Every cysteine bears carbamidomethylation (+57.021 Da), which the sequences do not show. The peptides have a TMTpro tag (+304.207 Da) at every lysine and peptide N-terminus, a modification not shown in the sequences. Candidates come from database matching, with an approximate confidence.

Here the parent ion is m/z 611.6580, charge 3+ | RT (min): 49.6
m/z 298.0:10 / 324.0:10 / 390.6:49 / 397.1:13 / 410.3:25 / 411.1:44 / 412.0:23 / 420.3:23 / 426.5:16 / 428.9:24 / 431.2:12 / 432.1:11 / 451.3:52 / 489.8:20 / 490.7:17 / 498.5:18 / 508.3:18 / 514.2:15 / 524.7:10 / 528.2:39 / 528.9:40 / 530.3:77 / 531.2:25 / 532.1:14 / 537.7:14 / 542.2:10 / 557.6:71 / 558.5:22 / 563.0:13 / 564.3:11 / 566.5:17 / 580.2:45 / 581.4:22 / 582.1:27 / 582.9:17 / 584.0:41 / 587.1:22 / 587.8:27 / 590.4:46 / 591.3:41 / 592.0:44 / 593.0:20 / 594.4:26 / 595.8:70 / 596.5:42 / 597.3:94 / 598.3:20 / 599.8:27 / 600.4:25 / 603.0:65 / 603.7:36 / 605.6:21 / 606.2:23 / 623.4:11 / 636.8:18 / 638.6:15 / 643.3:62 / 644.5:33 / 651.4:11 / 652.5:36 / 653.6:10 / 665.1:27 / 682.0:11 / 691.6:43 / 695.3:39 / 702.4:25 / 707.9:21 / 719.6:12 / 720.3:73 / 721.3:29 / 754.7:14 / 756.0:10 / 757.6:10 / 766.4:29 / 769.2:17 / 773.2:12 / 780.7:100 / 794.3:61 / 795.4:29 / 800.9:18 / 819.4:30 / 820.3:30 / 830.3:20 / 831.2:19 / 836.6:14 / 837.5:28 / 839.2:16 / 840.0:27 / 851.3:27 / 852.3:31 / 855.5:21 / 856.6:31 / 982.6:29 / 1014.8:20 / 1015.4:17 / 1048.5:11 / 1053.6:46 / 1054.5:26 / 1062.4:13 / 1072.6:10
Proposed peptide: DGQDVYAHLVQQR
Probability correct: 99%
Molecular formula: C73[13C]7H126N22[15N]2O25 | Precursor error: +1.1 ppm | Intensity explained: 22% | Backbone bonds with an ion: 7 of 12 | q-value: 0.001
Peaks accounted for:
530.3  y4
720.3  b4
557.6  y9(2+)
595.8  b8(2+)
643.3  y5
390.6  y6(2+)
1053.6  b7
652.5  b9(2+)
819.4  b5
721.3  b4 iso1
1054.5  b7 iso1
531.2  y4 iso1
426.5  y7(2+)
431.2  y3

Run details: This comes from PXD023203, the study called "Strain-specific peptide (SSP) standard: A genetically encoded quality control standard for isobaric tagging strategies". Material from Mus musculus was analysed. Recorded for this sample: material: liver; mixed channels: liver from 8 mouse strains (129S1/SvImJ, A/J, C57BL/6J, CAST/EiJ, NOD/ShiLtJ, NZO/HlLtJ, PWK/PhJ, WSB/EiJ). Digestion of the proteins employed trypsin. Instrument: Orbitrap Eclipse (fragmentation by CID). Fragments were measured at unit resolution, so match them within 0.5 m/z.